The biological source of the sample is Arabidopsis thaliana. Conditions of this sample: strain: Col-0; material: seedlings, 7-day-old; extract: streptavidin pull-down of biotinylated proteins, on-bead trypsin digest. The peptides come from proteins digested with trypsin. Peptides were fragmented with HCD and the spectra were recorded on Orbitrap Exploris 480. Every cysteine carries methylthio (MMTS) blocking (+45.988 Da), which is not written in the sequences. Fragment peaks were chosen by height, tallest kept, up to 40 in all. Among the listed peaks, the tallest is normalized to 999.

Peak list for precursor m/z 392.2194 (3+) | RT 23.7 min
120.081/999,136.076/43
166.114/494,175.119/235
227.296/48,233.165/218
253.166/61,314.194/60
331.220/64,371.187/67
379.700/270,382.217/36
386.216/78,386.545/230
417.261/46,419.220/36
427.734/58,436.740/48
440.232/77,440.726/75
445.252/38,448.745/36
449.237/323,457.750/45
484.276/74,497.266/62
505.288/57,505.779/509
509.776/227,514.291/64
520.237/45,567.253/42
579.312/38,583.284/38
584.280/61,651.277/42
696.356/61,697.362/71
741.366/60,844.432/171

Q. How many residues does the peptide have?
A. Peptide length = 9 residues.

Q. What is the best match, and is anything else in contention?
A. FIRPQSDRR (99%)

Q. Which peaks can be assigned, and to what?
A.
ion	m/z
immonium F	120.081
y2^2	166.114
y1	175.119
a2	233.165
y2-NH3	314.194
y2	331.220
y6-NH3^2	371.187
y6^2	379.700
RPQ internal	382.217
precursor-H2O^3	386.216
precursor-NH3^3	386.545
b3	417.261
y7-H2O^2	448.745
y7-NH3^2	449.237
y7^2	457.750
y8-H2O^2	505.288
y8-NH3^2	505.779
y8^2	514.291
PQSDR internal	584.280
y6-NH3	741.366
b7	844.432

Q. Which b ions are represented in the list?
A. b3 and b7.